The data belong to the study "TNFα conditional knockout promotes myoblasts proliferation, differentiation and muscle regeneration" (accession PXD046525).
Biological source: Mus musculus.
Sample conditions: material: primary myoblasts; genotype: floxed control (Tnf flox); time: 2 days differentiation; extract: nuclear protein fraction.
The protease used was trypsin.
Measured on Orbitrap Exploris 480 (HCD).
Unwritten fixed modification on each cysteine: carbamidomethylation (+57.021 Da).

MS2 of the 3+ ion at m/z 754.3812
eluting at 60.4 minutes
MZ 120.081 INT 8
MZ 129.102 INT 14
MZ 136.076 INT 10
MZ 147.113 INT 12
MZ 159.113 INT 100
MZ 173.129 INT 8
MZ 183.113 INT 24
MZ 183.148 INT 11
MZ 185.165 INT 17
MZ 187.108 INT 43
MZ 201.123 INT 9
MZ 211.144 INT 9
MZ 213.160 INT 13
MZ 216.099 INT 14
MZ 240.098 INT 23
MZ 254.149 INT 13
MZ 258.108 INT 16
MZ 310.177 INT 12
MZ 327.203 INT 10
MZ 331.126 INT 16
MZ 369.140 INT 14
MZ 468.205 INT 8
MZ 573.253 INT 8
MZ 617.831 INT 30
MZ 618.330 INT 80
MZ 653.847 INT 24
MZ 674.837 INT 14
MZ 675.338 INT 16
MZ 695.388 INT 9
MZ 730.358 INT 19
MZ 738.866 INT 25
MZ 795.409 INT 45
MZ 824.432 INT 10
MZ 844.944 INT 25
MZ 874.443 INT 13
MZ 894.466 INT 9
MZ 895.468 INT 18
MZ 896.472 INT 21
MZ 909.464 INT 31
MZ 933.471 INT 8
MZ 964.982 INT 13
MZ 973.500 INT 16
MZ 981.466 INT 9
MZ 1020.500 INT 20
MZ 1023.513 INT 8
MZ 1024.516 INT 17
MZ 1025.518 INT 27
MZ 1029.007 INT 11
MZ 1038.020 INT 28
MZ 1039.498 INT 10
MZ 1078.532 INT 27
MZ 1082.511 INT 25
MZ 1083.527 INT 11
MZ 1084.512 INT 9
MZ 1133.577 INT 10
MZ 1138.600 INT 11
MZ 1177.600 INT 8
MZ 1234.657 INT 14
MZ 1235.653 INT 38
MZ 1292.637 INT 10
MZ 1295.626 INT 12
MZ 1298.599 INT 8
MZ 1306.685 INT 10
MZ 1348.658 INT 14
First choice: SVEQEVIQSQLSHCVNLYK
Reliability: near certain
Calculated monoisotopic mass: 2260.1158 Da
Precursor mass error: +2.6 ppm
Backbone bonds with an ion: 12 of 18
Source protein: Dystrophin (Dmd, P11531)
Neutral mass: 2260.122 Da
Explained peaks:
129.102  y1-H2O
136.076  immonium Y
147.113  y1
159.113  a2
173.129  internal-LS-CO
183.113  internal-LS-H2O
185.165  internal-VI-CO
187.108  b2
201.123  internal-LS
213.160  internal-VI
240.098  internal-EQ-H2O
258.108  internal-EQ
310.177  y2
327.203  internal-VNL
573.253  b5
674.837  y11 2+
675.338  y11 2+ iso1
730.358  y12-NH3 2+
738.866  y12 2+
795.409  y13 2+
844.944  y14 2+
909.464  y15 2+
933.471  y7
964.982  y16-NH3 2+
973.500  y16 2+
1020.500  y8
1029.007  y17-H2O 2+
1038.020  y17 2+
1078.532  y18-H2O 2+
1133.577  y9
1348.658  y11
Further peaks fit a co-eluting peptide: SQDVGFWEGEVVR, 2+, precursor 754.36. Ions: b2 216.099, b3 331.126, y7 874.443, y10 1177.600, y11 1292.637